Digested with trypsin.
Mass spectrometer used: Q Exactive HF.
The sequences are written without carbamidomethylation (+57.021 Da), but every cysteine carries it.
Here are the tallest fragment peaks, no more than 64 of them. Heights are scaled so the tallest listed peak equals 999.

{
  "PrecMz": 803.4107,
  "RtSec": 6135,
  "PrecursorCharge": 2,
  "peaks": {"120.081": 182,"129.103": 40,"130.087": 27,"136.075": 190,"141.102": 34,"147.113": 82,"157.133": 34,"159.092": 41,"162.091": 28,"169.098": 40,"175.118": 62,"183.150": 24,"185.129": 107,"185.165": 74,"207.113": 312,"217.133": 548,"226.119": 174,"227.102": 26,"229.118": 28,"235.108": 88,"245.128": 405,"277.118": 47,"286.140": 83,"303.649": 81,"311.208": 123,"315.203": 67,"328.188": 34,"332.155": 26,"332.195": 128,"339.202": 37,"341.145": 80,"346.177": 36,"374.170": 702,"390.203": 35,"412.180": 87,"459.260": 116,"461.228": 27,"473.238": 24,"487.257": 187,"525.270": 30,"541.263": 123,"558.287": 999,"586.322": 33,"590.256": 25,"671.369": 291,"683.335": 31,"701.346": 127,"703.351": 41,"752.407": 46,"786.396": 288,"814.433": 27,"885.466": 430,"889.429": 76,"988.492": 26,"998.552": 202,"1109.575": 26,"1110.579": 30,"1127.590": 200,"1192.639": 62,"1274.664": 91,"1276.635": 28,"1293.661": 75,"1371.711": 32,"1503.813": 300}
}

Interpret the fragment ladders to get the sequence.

The 2+ precursor at m/z 803.4107 corresponds to a neutral mass of 1604.807 Da.

The y series is read from the C-terminus and starts from water plus a proton (19.018):
y1 147.113: +128.095 = K
y3 332.195: +185.082 = possibly A + N, or G + Q
y4 461.228: +129.033 = E
y5 558.287: +97.059 = P
y6 671.369: +113.082 = L/I
y7 786.396: +115.027 = D
y8 885.466: +99.070 = V
y9 998.552: +113.086 = L/I
y10 1127.590: +129.038 = E
y11 1274.664: +147.074 = F
y12 1371.711: +97.047 = P
Delta mass, final y ion to intact peptide (MH+): 234.10 = possibly A + Y, or F + S, or H + P

b series, read from the N-terminus, beginning at a proton (1.007):
b2 235.108: +234.101 = possibly A + Y, or F + S, or H + P
b3 332.155: +97.047 = P

Result: [234.101 Da]PFELVDLPE[185.082 Da]K, incomplete where a mass is shown. Mass does not tell L from I, so L stands for either.

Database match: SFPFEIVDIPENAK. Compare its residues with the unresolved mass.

SF weighs 234.100, for the gap of 234.101.
NA weighs 185.080, for the gap of 185.082.
Calculated mass 1604.809 Da; observed 1604.807 Da.

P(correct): 99%
Fragment assignments: [(558.287, "y5"), (374.170, "internal-PFE"), (217.133, "internal-FP-CO"), (885.466, "y8"), (245.128, "internal-FP"), (207.113, "a2"), (671.369, "y6"), (786.396, "y7"), (998.552, "y9"), (1127.590, "y10"), (487.257, "internal-PFEI"), (120.081, "imm(F)"), (332.195, "y3"), (701.346, "internal-PFEIVD"), (541.263, "y5-NH3"), (1274.664, "y11"), (235.108, "b2"), (412.180, "internal-PENA"), (147.113, "y1"), (341.145, "internal-PEN"), (277.118, "internal-FE"), (703.351, "b6-H2O"), (129.103, "y1-H2O"), (390.203, "internal-FEI"), (328.188, "internal-IVD"), (586.322, "internal-PFEIV"), (1371.711, "y12"), (1110.579, "y10-NH3"), (229.118, "internal-DI"), (461.228, "y4"), (130.087, "y1-NH3"), (332.155, "b3"), (1109.575, "y10-H2O"), (227.102, "internal-PE"), (590.256, "b5-H2O")]